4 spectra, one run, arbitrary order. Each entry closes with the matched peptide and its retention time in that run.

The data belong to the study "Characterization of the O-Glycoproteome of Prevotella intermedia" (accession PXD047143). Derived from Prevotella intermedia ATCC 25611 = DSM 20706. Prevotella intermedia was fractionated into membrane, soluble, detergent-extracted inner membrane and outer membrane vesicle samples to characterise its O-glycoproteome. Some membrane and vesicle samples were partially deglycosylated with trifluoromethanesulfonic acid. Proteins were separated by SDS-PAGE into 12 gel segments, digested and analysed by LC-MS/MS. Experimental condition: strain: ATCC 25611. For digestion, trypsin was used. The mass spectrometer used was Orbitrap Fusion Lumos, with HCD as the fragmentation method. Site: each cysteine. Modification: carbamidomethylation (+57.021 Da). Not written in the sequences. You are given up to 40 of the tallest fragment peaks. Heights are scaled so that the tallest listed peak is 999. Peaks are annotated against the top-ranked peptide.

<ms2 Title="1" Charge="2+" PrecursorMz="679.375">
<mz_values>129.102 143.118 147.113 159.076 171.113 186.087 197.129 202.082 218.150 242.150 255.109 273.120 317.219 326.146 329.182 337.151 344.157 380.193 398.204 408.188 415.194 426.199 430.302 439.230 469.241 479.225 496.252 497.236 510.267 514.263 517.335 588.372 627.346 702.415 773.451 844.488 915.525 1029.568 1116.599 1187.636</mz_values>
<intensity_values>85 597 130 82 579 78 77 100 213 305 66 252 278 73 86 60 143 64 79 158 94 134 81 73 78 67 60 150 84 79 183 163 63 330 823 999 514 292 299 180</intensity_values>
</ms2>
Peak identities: 129.102 is y(1)-H2O, 143.118 is a(2), 147.113 is y(1), 159.076 is int. AS, 171.113 is b(2), 186.087 is int. NA, 202.082 is int. SN, 218.150 is y(2), 242.150 is b(3), 255.109 is int. ASN-H2O, 273.120 is int. ASN, 317.219 is y(3), 329.182 is b(4), 344.157 is int. ASNA, 426.199 is b(5)-NH3, 430.302 is y(4), 496.252 is b(6)-H2O, 497.236 is b(6)-NH3, 514.263 is b(6), 517.335 is y(5), 588.372 is y(6), 702.415 is y(7), 773.451 is y(8), 844.488 is y(9), 915.525 is y(10), 1029.568 is y(11), 1116.599 is y(12), 1187.636 is y(13)
Possible identities:
1. GIASNAAANASIVAK	very high, 99%
Recorded at 29.2 min

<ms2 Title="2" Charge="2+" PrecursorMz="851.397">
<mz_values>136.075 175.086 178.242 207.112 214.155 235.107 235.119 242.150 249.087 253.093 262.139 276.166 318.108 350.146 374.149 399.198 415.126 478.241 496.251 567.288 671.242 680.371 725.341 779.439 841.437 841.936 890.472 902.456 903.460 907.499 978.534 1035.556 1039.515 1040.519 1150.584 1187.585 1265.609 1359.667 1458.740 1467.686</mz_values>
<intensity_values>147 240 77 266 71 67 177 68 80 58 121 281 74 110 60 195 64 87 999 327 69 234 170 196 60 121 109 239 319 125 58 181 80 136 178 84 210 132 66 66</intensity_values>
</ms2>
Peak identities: 136.075 is Imm-Y, 207.112 is a(2), 235.107 is b(2), 235.119 is int. PH, 253.093 is int. HD, 262.139 is y(2), 318.108 is int. W[+15.9949]D, 350.146 is int. PHD, 399.198 is y(3), 478.241 is y(4)-H2O, 496.251 is y(4), 567.288 is y(5), 680.371 is y(6), 725.341 is y(13)-H2O 2+, 779.439 is y(7), 890.472 is y(8)-NH3, 907.499 is y(8), 978.534 is y(9), 1035.556 is y(10), 1150.584 is y(11), 1265.609 is y(12), 1467.686 is y(13)
Possible identities:
1. AYW[+15.9949]DDGAQVLAPHDK	high, 90%
Recorded at 35.3 min

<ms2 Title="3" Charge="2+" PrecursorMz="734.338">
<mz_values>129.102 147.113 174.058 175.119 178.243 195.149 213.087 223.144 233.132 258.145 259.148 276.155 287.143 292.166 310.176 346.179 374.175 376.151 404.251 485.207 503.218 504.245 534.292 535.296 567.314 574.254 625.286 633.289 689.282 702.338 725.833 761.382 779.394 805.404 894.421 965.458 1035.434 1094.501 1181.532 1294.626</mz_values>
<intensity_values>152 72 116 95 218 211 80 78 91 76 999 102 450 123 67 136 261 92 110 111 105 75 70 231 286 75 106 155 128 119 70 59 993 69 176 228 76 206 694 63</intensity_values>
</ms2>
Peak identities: 129.102 is y(1)-H2O, 147.113 is y(1), 174.058 is b(1), 213.087 is int. DP, 223.144 is b(2)-CH4SO, 258.145 is y(2)-H2O, 259.148 is a(2), 276.155 is y(2), 287.143 is b(2), 292.166 is int. YK, 310.176 is b(3)-CH4SO, 346.179 is a(3), 374.175 is b(3), 376.151 is int. PDY, 404.251 is y(3), 485.207 is b(4)-H2O, 503.218 is b(4), 504.245 is int. PDYK, 567.314 is y(4), 574.254 is b(5), 625.286 is b(6)-CH4SO, 633.289 is int. PDYKE, 689.282 is b(6), 702.338 is prec-CH4SO 2+, 761.382 is y(6)-H2O, 779.394 is y(6), 894.421 is y(7), 965.458 is y(8), 1094.501 is y(9), 1181.532 is y(10), 1294.626 is y(11)
Possible identities:
1. [+26.0157]-M[+15.9949]LSEADPDYKEK	high, 90%
Recorded at 28.3 min

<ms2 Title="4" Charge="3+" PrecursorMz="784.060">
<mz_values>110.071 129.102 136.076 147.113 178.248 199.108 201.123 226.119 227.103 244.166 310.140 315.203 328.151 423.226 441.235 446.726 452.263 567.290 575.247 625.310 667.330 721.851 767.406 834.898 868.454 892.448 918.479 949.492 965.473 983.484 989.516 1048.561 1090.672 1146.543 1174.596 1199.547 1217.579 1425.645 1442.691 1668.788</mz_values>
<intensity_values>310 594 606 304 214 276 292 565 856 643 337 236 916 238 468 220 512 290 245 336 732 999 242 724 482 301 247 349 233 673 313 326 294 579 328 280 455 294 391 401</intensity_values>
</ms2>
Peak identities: 110.071 is Imm-H, 129.102 is y(1)-H2O, 136.076 is Imm-Y, 147.113 is y(1), 199.108 is int. PE-CO, 201.123 is int. SI, 226.119 is int. PQ, 227.103 is int. PE, 244.166 is y(2), 310.140 is int. PET-H2O, 315.203 is y(3), 328.151 is int. PET, 441.235 is int. IPET, 452.263 is y(4), 567.290 is y(5), 575.247 is int. PQAYD, 667.330 is int. PETLPE, 721.851 is y(13) 2+, 767.406 is y(7), 834.898 is y(15) 2+, 868.454 is y(8), 965.473 is y(9)-H2O, 983.484 is y(9), 1146.543 is y(10), 1217.579 is y(11), 1442.691 is y(13), 1668.788 is y(15)
Possible identities:
1. AGIPETLPEPQAYDTSIN[+0.9840]HAPK	very high, 98%
Recorded at 38.3 min